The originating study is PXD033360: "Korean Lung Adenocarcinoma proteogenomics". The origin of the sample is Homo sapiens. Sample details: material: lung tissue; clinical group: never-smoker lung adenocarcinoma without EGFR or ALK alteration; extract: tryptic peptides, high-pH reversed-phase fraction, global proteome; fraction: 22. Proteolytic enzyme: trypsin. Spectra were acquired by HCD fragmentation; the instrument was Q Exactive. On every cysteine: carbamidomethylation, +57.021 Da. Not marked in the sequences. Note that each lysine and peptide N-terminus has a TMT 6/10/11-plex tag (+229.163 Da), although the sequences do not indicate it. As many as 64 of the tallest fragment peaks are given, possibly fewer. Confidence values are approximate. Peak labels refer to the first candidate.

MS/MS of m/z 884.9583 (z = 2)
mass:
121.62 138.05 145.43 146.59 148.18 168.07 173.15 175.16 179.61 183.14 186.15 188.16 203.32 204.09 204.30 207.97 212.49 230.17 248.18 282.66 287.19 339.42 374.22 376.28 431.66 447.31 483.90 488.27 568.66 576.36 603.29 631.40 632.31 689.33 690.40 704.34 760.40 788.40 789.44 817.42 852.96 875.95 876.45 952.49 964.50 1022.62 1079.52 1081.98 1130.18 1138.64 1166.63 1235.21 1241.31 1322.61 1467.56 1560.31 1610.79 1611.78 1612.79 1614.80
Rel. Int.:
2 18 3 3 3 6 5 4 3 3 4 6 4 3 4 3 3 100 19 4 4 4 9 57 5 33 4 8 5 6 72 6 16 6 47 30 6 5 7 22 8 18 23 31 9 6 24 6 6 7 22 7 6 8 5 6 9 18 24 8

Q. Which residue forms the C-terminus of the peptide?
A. The residue is lysine (K).

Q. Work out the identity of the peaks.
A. 230.17 = intact tag | 287.19 = b1 | 374.22 = b2 | 376.28 = y1 | 447.31 = y2 | 488.27 = b3 | 576.36 = y3 | 603.29 = b4 | 690.40 = y4 | 704.34 = b5 | 788.40 = y5-NH3 | 817.42 = b6 | 875.95 = parent-H2O++ | 876.45 = parent-NH3++ | 952.49 = y6 | 964.50 = b7 | 1079.52 = b8 | 1166.63 = y8 | 1322.61 = b10

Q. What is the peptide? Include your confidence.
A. GSNDTIFDNEAK, 99%